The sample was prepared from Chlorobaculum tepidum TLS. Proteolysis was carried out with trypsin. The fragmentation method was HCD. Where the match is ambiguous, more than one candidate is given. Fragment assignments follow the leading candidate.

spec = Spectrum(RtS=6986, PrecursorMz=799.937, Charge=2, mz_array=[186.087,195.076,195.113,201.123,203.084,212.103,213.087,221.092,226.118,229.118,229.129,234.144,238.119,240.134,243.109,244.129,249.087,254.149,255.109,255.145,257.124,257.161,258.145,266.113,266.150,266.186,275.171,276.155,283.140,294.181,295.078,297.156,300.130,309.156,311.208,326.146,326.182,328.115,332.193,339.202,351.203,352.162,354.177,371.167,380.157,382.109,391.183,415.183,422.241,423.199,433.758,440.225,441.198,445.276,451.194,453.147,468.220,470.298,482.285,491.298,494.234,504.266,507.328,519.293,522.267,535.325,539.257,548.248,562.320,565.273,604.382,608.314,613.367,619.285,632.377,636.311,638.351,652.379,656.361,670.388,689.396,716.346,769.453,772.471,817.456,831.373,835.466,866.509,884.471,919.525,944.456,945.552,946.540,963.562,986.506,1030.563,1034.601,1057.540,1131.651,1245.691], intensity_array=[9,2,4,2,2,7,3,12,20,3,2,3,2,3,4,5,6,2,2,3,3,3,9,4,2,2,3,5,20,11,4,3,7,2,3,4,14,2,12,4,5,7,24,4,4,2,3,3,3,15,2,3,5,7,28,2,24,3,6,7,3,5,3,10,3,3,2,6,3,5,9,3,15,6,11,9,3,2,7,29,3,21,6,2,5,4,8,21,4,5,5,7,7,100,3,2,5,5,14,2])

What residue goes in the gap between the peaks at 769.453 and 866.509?
The difference is 97.056, which corresponds to proline (P), residue mass 97.053.

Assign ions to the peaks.
- 963.562: y10
- 670.388: y7
- 451.194: b6-17
- 468.220: b6
- 354.177: b5
- 866.509: y9
- 283.140: b4
- 226.118: b3
- 613.367: y6
- 1131.651: y12
- 326.182: a5
- 332.193: y3
- 294.181: internal PPV
- 519.293: internal PAPPVG
- 258.145: y2-17
- 186.087: internal AN
- 636.311: b8
- 445.276: y4
- 212.103: internal NP
- 946.540: y10-17
- 300.130: internal GGAN
- 619.285: b8-17
- 482.285: y10^2+
- 769.453: y8
- 548.248: b7-17
- 351.203: internal PPVG
- 565.273: b7
- 1034.601: y11
- 339.202: internal GPAL
- 243.109: internal GAN
- 195.113: internal PP
- 257.161: y2-18
- 535.325: internal PVGPAL
- 608.314: a8
- 257.124: internal AGGA
- 275.171: y2
- 440.225: a6
- 422.241: internal PVGPA
- 986.506: b12
- 255.145: a4
- 266.150: internal PAP
- 1245.691: y13
- 254.149: internal PVG
- 433.758: y9^2+

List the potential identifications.
PAGGANPAPPVGPALGQK
Chance of being right: 99%

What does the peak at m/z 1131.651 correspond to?
The ion at m/z 1131.651 is y12, corresponding to the last 12 residues (PAPPVGPALGQK), charge 1+.

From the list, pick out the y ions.
y2, y3, y4, y6, y7, y8, y9, y10, y11, y12 and y13.

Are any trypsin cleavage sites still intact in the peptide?
Count: 0.

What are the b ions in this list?
b3, b4, b5, b6, b7, b8 and b12.